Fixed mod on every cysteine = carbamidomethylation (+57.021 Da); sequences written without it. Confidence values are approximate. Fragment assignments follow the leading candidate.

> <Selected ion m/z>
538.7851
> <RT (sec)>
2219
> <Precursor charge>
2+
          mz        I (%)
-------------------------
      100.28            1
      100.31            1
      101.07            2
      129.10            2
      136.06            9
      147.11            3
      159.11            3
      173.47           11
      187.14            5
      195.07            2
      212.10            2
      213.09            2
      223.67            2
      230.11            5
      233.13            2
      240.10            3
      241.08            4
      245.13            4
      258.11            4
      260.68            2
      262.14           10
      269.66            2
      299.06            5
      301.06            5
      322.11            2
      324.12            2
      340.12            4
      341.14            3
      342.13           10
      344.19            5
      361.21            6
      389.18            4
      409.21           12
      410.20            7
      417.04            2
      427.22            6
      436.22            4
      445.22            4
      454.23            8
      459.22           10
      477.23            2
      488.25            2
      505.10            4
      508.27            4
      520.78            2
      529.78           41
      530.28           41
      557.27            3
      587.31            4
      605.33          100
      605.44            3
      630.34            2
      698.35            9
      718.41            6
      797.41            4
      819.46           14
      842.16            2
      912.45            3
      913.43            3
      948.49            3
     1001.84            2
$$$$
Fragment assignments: y1 +K = 147.11; y2 +D = 262.14; y3 +V = 361.21; y4 +F = 508.27; y5 +P = 605.33; y6 +I = 718.41; y7 +T = 819.46; y8 +E = 948.49; b2 +QE = 258.11; y1-H2O = 129.10; y5-H2O = 587.31; b2-H2O = 240.10; b2-NH3 = 241.08; b3-H2O = 341.14; b3-NH3 = 342.13; b4-H2O = 454.23; b6-H2O = 698.35; b7-H2O = 797.41; b8-H2O = 912.45; b8-NH3 = 913.43; a1 = 101.07; a2 = 230.11; precursor-H2O++ = 529.78; int(PF) = 245.13; int(PFV) = 344.19; int(PFVD) = 459.22; precursor-H2O++ isotope = 530.28
Candidate peptides:
- QETIPFVDK	0.99
Modifications: none; Monoisotopic mass: 1075.5550 Da; Error: +0.6 ppm; Cleavages seen: 8 of 8; Source protein: RNA-binding protein (rmn1, B6K5G4); Position in protein: 27-35; Precursor neutral mass: 1075.556 Da; Order taken from the database: none

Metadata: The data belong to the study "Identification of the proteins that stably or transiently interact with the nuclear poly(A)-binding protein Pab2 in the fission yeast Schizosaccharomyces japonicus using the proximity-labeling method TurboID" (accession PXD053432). The sample originates from Schizosaccharomyces japonicus. The study asks which proteins stably or transiently associate with the nuclear poly(A)-binding protein Pab2 in fission yeast Schizosaccharomyces japonicus, as part of work on Pab2's role in centromeric heterochromatin. Biotinylated proteins from a strain expressing Pab2-TurboID were compared with those from the untagged parental strain. Sample conditions: material: vegetative cells; genotype: Pab2-TurboID fusion; treatment: bait: Pab2-TurboID proximity labeling; extract: streptavidin enrichment of biotinylated proteins. Proteolysis: trypsin. Fragmentation by HCD; spectra measured on Orbitrap Fusion.